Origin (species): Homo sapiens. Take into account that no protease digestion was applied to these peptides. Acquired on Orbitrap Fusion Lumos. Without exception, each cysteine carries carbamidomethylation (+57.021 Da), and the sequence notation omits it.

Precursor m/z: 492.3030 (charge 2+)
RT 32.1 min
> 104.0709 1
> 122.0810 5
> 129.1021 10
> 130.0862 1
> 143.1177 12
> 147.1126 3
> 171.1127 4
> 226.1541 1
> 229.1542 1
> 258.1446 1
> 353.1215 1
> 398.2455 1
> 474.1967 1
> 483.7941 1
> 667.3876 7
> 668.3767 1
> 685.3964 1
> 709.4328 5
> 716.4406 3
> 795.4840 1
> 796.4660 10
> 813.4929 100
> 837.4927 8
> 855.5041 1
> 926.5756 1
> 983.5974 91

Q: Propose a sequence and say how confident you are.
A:
  GLPTRALQK, 0.99

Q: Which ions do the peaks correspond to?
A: 129.10 (y1-H2O) | 130.09 (y1-NH3) | 143.12 (a2) | 147.11 (y1) | 171.11 (b2) | 258.14 (y2-NH3) | 398.25 (y7-H2O 2+) | 483.79 (parent-NH3 2+) | 667.39 (internal PTRALQ) | 709.43 (b7) | 716.44 (y6) | 795.48 (y7-H2O) | 796.47 (y7-NH3) | 813.49 (y7) | 837.49 (b8) | 926.58 (y8) | 983.60 (parent)

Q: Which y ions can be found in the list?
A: y1, y6, y7 and y8.

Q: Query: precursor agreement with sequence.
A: Calculated m/z 492.3035 implies an error of -0.9 ppm.

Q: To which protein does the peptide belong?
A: Centromere protein F (CENPF, P49454), residues 11 to 19.

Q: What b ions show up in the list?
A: b2, b7 and b8.